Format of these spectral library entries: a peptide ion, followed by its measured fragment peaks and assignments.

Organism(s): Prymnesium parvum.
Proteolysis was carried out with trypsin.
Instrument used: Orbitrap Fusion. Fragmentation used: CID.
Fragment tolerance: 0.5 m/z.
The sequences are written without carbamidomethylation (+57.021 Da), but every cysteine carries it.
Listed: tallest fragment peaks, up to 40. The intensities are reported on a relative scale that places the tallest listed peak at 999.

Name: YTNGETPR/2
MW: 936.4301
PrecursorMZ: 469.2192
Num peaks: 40
136.13 74
175.17 133 y1
192.14 268
237.16 379 a2
265.14 492 b2
266.16 67
267.13 69
270.06 61
271.16 70 y5-H2O^2
272.24 127 y2
304.17 132
370.05 61
373.26 163 y3
379.05 76
391.71 297
403.10 92
416.86 59
436.19 73 b4
437.77 58
441.17 74
451.28 137
451.77 106
452.25 76
453.27 70
460.13 352 p-H2O^2
460.79 999
463.52 136
502.32 94 y4
536.17 139
559.27 179 y5
560.31 74 y5 iso1
635.37 153
666.29 53 b6
671.37 81
673.37 834 y6
674.36 349 y6 iso1
774.46 55 y7
775.38 53
782.37 138
792.39 61
Match confidence: 0.99

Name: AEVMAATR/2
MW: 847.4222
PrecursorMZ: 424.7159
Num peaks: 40
147.13 38
155.08 84
173.11 206 a2
175.10 55 y1
201.09 704 b2
244.12 36
250.18 36
272.18 87 a3
276.09 86 y2
295.18 35
300.20 417 b3
313.26 44
324.69 151 y6^2
331.71 52
347.22 228 y3
355.21 38
376.25 99
388.23 78
388.58 34
389.30 77
402.12 60
403.09 67
406.05 63
406.44 42
406.77 32
407.23 98
410.26 36
415.19 469
415.74 655 p-H2O^2
418.31 512 y4
431.22 91 b4
502.25 145 b5
514.21 55
514.73 41
549.33 647 y5
573.18 50 b6
648.36 999 y6
648.91 42
748.40 116
749.29 35
Match confidence: 0.99

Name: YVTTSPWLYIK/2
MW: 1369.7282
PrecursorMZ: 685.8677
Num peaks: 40
235.18 309 a2
260.25 59 y2
263.15 326 b2
364.18 84 b3
423.30 96 y3
447.20 101 b4-H2O
465.27 32 b4
498.26 31
516.23 88
534.30 193 b5-H2O
536.31 28 y4
536.78 46
545.81 39 y9-H2O^2
552.25 146 b5
554.79 54 y9^2
555.31 28
588.30 30
654.90 28
667.90 209
668.38 170
676.90 572 p-H2O^2
677.41 240
817.48 29 b7-H2O
819.52 501 y6
820.49 190 y6 iso1
897.93 31
898.41 65
898.96 36
906.55 221 y7
907.47 109 y7 iso1
913.51 28
948.53 38 b8
1007.61 161 y8
1008.62 77 y8 iso1
1108.66 999 y9
1109.62 503 y9 iso1
1111.58 54 b9
1206.67 31 b10-H2O
1224.67 76 b10
1225.65 45 b10 iso1
Match confidence: 0.99

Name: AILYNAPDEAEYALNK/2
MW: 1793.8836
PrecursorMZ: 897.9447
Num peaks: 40
369.98 110
374.25 127 y3
445.30 134 y4
461.28 145 b4
487.30 109
558.07 173
575.28 249 b5
584.24 103
608.26 121 y5
629.36 188 b6-NH3
646.24 140 b6
646.59 106
647.29 111
659.24 102
700.40 120
737.41 128 y6
749.35 136
749.82 248 y13^2
777.45 147
790.34 119 y7-H2O
796.85 112
806.34 117
812.58 100
821.85 116
850.52 112
870.71 159
874.62 126
879.94 116
880.34 227
888.82 280 p-H2O^2
889.45 118
890.43 119
1050.56 148
1149.55 999 y10
1150.43 317 y10 iso1
1150.75 164
1187.45 101 b11
1220.62 430 y11
1221.69 134 y11 iso1
1334.64 534 y12
Match confidence: 0.99